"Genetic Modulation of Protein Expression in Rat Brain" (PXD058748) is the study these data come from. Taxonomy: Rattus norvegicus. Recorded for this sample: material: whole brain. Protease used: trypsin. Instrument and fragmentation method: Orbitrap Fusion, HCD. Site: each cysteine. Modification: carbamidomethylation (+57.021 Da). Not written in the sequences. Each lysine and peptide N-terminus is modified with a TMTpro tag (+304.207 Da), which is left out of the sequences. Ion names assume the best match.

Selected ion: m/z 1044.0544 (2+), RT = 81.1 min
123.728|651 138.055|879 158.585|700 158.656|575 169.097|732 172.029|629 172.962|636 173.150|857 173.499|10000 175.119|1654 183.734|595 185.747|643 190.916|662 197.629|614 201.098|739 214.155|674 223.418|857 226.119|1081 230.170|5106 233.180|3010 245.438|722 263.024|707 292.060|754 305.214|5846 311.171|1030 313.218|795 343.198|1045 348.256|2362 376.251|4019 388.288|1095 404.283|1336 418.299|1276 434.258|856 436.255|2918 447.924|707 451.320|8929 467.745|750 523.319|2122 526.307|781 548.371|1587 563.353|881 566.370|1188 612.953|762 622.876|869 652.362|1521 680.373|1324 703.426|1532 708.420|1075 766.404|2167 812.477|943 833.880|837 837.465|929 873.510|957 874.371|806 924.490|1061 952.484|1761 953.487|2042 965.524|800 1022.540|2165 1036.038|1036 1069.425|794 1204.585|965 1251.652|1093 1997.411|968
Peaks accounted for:
m/z 451.32: y1 +K
m/z 708.42: y3 +QE
m/z 837.47: y4 +E
m/z 965.52: y5 +Q
m/z 1022.54: y6 +G
m/z 376.25: b1 +A
m/z 523.32: b2 +F
m/z 652.36: b3 +E
m/z 766.40: b4 +N
m/z 952.48: b5 +W
m/z 348.26: a1
m/z 924.49: a5
m/z 305.21: whole tag
m/z 953.49: b5 iso1
Likeliest peptide: AFENWLGQEQEK
Estimated confidence: secure, 99%
Mods: only the fixed ones; Formula: C82[13C]14H145N19[15N]4O28; Matched intensity: 37%; Cleavages seen: 10 of 11; Residues whose order the peaks leave open: Q10-E11